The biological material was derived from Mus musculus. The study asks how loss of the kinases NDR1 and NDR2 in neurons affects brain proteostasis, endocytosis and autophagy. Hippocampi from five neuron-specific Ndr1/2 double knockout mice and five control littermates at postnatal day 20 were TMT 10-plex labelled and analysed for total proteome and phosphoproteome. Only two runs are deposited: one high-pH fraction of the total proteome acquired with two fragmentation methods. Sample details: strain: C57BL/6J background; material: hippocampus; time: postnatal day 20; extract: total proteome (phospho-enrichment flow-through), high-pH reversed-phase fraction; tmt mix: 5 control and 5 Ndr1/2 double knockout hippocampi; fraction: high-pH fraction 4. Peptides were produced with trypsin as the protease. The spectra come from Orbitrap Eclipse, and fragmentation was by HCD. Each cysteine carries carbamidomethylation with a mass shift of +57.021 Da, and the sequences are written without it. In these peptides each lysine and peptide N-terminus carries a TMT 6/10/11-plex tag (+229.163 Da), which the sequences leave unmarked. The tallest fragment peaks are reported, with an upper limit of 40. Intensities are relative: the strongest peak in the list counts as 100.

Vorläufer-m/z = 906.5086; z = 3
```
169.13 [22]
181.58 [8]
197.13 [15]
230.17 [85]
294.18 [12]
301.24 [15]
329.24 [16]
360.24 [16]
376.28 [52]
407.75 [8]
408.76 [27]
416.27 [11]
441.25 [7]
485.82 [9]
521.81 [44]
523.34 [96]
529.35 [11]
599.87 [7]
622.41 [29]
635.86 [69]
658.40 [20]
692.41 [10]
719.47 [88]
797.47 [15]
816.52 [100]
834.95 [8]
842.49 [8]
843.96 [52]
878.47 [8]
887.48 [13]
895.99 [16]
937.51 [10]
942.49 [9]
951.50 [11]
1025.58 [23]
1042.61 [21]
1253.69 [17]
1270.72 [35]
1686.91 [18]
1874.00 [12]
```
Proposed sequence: VSLERLDLDLTSDSQPPVFK, high, 99%
Monoisotopic mass: 2716.5053 Da | Protein: Transcription intermediary factor 1-beta (Trim28, Q62318) | Position in protein: 488-507 | Taxon: Mus musculus | Precursor neutral mass: 2716.504 Da | Residues the ladder does not order: L6-D7, L8-D9, T11-D13
Matched peaks: int PV-28 = 169.13; int PV = 197.13; cleaved tag = 230.17; int PPV = 294.18; a1 = 301.24; b1 = 329.24; y4^2+ = 360.24; y1 = 376.28; b5^2+ = 407.75; y5^2+ = 408.76; b2 = 416.27; int PPVF = 441.25; b7^2+ = 521.81; y2 = 523.34; b3 = 529.35; y3 = 622.41; b9^2+ = 635.86; b4 = 658.40; b10^2+ = 692.41; y4 = 719.47; b5-17 = 797.47; y5 = 816.52; b13-18^2+ = 834.95; b13^2+ = 843.96; b14-18^2+ = 878.47; b14^2+ = 887.48; b15-18^2+ = 942.49; b15^2+ = 951.50; b7-17 = 1025.58; b7 = 1042.61; b9-17 = 1253.69; b9 = 1270.72; b13 = 1686.91